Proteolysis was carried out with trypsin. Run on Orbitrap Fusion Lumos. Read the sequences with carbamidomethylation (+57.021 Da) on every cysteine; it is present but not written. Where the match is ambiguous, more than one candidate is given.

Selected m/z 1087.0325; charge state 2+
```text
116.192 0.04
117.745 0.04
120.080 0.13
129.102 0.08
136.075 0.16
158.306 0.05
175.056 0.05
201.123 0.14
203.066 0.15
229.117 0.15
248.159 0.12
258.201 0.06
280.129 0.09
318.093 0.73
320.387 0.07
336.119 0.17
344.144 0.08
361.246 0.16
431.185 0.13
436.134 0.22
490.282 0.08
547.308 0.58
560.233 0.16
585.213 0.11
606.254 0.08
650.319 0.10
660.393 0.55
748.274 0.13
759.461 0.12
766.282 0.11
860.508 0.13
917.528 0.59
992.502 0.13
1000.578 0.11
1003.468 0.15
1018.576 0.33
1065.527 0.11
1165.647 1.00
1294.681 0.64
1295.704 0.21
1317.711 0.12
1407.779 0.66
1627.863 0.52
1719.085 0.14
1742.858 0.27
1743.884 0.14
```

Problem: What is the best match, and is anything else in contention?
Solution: {"SDDIDGYLEFTGTVLGELTK": "99%"}

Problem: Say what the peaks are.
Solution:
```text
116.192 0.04 [?]
117.745 0.04 [?]
120.080 0.13 [imm. F]
129.102 0.08 [y(1)-H2O]
136.075 0.16 [imm. Y]
158.306 0.05 [?]
175.056 0.05 [?]
201.123 0.14 [int(TV)]
203.066 0.15 [b(2)]
229.117 0.15 [int(DI)]
248.159 0.12 [y(2)]
258.201 0.06 [?]
280.129 0.09 [?]
318.093 0.73 [b(3)]
320.387 0.07 [?]
336.119 0.17 [int(DGY)]
344.144 0.08 [int(DDI)]
361.246 0.16 [y(3)]
431.185 0.13 [b(4)]
436.134 0.22 [?]
490.282 0.08 [y(4)]
547.308 0.58 [y(5)]
560.233 0.16 [?]
585.213 0.11 [b(6)-H2O]
606.254 0.08 [?]
650.319 0.10 [?]
660.393 0.55 [y(6)]
748.274 0.13 [b(7)-H2O]
759.461 0.12 [y(7)]
766.282 0.11 [b(7)]
860.508 0.13 [y(8)]
917.528 0.59 [y(9)]
992.502 0.13 [?]
1000.578 0.11 [y(10)-H2O]
1003.468 0.15 [?]
1018.576 0.33 [y(10)]
1065.527 0.11 [?]
1165.647 1.00 [y(11)]
1294.681 0.64 [y(12)]
1295.704 0.21 [?]
1317.711 0.12 [?]
1407.779 0.66 [y(13)]
1627.863 0.52 [y(15)]
1719.085 0.14 [?]
1742.858 0.27 [y(16)]
1743.884 0.14 [?]
```

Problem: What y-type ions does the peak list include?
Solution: y2, y3, y4, y5, y6, y7, y8, y9, y10, y11, y12, y13, y15 and y16.

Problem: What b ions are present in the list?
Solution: b2, b3, b4 and b7.

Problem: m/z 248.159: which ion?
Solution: m/z 248.159 is labelled y(2), which refers to the last 2 residues (TK), charge 1+.